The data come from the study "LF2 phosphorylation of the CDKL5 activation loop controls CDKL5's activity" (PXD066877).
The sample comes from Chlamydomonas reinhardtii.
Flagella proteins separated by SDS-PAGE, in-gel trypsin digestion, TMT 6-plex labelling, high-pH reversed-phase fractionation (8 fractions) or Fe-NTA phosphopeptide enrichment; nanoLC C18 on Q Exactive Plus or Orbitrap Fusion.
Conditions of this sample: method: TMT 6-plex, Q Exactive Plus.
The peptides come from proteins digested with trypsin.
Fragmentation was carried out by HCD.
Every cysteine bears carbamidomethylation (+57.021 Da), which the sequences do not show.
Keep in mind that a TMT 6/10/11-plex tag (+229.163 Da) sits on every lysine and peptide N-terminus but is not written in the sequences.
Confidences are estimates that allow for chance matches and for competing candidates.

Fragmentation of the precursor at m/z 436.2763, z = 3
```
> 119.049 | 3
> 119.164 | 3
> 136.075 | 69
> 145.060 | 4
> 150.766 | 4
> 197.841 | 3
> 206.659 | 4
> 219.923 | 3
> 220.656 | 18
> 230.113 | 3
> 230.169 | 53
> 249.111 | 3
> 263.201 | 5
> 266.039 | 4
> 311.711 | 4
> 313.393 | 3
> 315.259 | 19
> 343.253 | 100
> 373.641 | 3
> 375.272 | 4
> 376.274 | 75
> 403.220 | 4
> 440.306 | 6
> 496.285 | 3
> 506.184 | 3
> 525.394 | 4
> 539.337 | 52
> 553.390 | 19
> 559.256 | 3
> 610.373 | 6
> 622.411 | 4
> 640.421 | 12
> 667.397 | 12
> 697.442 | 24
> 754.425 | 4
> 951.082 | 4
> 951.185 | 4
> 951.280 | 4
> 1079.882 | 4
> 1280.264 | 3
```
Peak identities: y1 +K (376.274); y2 +Y (539.337); y3 +A (610.373); y4 +G (667.397); y5 +S (754.425); b1 +L (343.253); b2 +P (440.306); b3 +I (553.390); b4 +S (640.421); b5 +G (697.442); b4-H2O (622.411); a1 (315.259); a3 (525.394); internal SG (145.060); Imm-Y (136.075); intact tag (230.169)
Candidate peptides:
* LPISGAYK (near certain, 99%)
Formula: C56[13C]8H105N11[15N]2O15
Theoretical neutral mass: 1305.8062 Da
Precursor mass error: +0.7 ppm
Intensity explained: 82%
Cleavages seen: 7 of 7
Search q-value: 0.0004
Measured neutral mass: 1305.807 Da